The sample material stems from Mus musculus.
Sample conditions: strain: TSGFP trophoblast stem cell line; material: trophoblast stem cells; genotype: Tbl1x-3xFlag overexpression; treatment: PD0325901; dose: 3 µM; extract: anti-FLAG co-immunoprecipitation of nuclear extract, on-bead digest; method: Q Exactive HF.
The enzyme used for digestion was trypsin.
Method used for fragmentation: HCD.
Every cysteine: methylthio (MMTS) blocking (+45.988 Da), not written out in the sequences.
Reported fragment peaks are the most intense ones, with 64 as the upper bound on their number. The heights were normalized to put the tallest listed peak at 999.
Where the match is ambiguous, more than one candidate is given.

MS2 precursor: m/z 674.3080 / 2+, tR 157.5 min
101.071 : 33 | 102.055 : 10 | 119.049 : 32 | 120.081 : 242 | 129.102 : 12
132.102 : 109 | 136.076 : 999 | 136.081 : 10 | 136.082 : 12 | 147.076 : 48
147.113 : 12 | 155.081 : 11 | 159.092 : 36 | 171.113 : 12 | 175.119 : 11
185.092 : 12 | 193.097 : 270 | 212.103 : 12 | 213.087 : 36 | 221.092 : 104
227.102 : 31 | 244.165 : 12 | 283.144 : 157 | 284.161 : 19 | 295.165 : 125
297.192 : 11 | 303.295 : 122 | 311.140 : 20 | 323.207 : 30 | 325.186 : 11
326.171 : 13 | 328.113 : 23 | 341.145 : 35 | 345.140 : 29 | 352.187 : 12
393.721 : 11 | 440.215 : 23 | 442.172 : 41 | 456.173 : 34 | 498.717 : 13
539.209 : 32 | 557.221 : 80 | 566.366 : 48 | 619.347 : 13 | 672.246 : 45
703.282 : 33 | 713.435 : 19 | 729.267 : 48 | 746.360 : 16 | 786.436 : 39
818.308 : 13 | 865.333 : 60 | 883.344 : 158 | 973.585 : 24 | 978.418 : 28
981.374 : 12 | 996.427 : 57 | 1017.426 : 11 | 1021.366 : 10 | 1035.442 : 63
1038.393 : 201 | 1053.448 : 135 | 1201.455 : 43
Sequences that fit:
1. DPDQTDGPGLGYL (99%)
Chemical formula: C58H86N14O23 | Theoretical neutral mass: 1346.5990 Da | Precursor error: +1.8 ppm | Intensity explained: 65% | Bonds covered: 10 of 12 | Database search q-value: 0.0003 | Protein match: Gelsolin (Gsn, P13020) | Protein positions: 396-408 | Species: Mus musculus | Neutral mass: 1346.601 Da
Peaks accounted for:
| m/z | ion |
|---|---|
| 132.102 | y1 |
| 295.165 | y2 |
| 352.187 | y3 |
| 619.347 | y6 |
| 213.087 | b2 |
| 328.113 | b3 |
| 456.173 | b4 |
| 557.221 | b5 |
| 672.246 | b6 |
| 729.267 | b7 |
| 883.344 | b9 |
| 996.427 | b10 |
| 1053.448 | b11 |
| 539.209 | b5-H2O |
| 865.333 | b9-H2O |
| 978.418 | b10-H2O |
| 1035.442 | b11-H2O |
| 185.092 | a2 |
| 155.081 | int. GP |
| 171.113 | int. GL |
| 193.097 | int. GY-CO |
| 212.103 | int. GPG |
| 221.092 | int. GY |
| 325.186 | int. GPGL |
| 341.145 | int. PDQ |
| 345.140 | int. DQT |
| 101.071 | imm Q |
| 136.076 | imm Y |